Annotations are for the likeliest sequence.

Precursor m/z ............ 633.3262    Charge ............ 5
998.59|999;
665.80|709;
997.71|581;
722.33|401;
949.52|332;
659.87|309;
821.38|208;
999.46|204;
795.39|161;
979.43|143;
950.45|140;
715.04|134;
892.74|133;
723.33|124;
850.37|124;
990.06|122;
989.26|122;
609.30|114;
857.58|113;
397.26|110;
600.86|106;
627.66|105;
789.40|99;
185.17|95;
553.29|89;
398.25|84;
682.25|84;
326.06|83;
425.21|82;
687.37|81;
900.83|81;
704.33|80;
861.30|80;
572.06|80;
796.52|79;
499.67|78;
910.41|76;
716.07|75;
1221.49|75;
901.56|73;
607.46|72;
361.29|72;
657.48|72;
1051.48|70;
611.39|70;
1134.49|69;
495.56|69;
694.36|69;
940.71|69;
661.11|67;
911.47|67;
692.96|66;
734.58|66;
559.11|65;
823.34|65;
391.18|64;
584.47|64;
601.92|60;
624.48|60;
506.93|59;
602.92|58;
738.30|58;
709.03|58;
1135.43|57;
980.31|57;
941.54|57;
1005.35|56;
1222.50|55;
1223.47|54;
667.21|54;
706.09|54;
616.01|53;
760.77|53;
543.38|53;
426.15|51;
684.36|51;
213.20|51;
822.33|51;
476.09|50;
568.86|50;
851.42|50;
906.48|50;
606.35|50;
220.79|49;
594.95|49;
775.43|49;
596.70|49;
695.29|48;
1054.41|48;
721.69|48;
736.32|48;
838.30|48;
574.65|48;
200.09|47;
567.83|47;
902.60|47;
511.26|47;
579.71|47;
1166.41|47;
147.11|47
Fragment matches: y4 553.29 | y5 +E 682.25 | y6 +L 795.39 | y7 +D 910.41 | y9 +HS 1134.49 | y14 2+ 857.58 | y15 2+ +S 900.83 | y16 2+ +P 949.52 | y17 3+ +P 665.80 | b4 425.21 | b6 +PS 609.30 | b7 +L 722.33 | b8 +V 821.38 | y8-H2O 979.43 | b7-H2O 704.33 | a4 397.26 | y17 2+ or y8 997.71 | b7 isotope 723.33 | y6 isotope 796.52 | b8 isotope 822.33 | y8-H2O isotope 980.31 | y9 isotope 1135.43
Candidate sequences:
- VPVEPSLVLSM(ox)PPSHNQLSHSDLELHQR [high, 99%]
PTMs: oxidation on M11; Formula: C137H220N40O44S; Precursor error: +0.6 ppm; Intensity explained: 37%; Cleavages seen: 13 of 27; Precursor neutral mass: 3161.595 Da

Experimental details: The study's record names Rattus norvegicus and Mus musculus. Low-resolution MS/MS; allow 0.5 m/z on fragment masses.